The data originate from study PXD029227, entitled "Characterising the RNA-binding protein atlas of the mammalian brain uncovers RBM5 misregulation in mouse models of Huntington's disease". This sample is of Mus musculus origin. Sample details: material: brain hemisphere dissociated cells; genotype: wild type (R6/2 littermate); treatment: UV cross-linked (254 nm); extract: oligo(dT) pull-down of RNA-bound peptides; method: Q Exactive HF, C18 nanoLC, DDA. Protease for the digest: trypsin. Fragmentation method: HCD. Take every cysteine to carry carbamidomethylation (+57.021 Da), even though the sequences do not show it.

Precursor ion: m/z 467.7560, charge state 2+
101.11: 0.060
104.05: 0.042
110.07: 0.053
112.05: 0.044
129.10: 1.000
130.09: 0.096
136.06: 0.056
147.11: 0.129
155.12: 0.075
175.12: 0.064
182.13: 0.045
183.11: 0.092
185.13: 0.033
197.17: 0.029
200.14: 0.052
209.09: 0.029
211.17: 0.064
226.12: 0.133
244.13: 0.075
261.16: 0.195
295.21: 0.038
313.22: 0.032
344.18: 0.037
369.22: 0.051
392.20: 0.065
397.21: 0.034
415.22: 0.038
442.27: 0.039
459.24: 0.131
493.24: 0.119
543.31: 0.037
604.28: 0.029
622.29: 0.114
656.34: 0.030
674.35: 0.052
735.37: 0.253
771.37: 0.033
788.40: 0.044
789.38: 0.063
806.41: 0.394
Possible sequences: {"KALETMNK": 0.99}
Mods: none
Elemental formula: C39H71N11O13S
Precursor error: +2.2 ppm
Explained intensity: 84%
Protein match: Myelin expression factor 2 (Myef2, Q8C854)
Protein positions: 147-154
Protein's organism: Mus musculus
Precursor neutral mass: 933.497 Da
Annotated peaks:
y1-H2O+: 129.10
y7+: 806.41
y6+: 735.37
y2+: 261.16
precursor-NH3++: 459.24
y1+: 147.11
y4+: 493.24
y5+: 622.29
y1-NH3+: 130.09
b2-NH3+: 183.11
y2-NH3+: 244.13
y3+: 392.20
y7-NH3+: 789.38
a1+: 101.11
b2+: 200.14
b6+: 674.35
b2-H2O+: 182.13
b7+: 788.40
Imm-M: 104.05
b4+: 442.27
b3-H2O+: 295.21
int(ALET): 415.22
b5+: 543.31
int(LET): 344.18
b7-NH3+: 771.37
int(AL): 185.13
b3+: 313.22
b6-H2O+: 656.34
y5-H2O+: 604.28